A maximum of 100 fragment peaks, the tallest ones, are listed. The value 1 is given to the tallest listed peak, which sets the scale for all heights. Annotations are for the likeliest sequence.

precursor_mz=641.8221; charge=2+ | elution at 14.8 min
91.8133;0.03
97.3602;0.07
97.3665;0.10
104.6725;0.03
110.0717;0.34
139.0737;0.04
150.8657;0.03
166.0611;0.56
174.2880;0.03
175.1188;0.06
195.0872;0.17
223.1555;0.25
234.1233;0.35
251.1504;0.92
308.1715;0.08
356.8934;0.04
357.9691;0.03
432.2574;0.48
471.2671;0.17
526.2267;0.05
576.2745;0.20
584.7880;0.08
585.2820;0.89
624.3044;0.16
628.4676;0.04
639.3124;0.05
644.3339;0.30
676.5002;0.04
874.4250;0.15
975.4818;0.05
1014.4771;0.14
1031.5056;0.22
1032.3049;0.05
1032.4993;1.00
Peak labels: imm(H) (110.0717), y1 (175.1188), int(HG) (195.0872), a2 (223.1555), b2 (251.1504), b3 (308.1715), y4 (432.2574), y11-H2O^2 (576.2745), y11^2 (585.2820), b6 (639.3124), y6 (644.3339), y8 (874.4250), y9 (975.4818), y10-H2O (1014.4771), y10 (1032.4993)
Assignment: IHGTTEPN(+0.98)SIGR, 0.99
Modified residues: deamidation on N8
Chemical formula: C53H87N17O20
Calculated monoisotopic mass: 1281.6313 Da
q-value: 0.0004
Observed mass: 1281.630 Da
Residues the ladder does not order: T5-E6, P7-N8, S9-G11

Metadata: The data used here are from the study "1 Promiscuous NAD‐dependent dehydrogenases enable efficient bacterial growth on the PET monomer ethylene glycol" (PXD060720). The sample material stems from Paracoccus denitrificans SD1. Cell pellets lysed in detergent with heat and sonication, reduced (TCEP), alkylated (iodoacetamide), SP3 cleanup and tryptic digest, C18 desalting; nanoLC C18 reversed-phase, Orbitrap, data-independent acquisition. Sample details: material: cells. The digesting enzyme was trypsin. The spectra come from Orbitrap Exploris 480, and fragmentation was by HCD.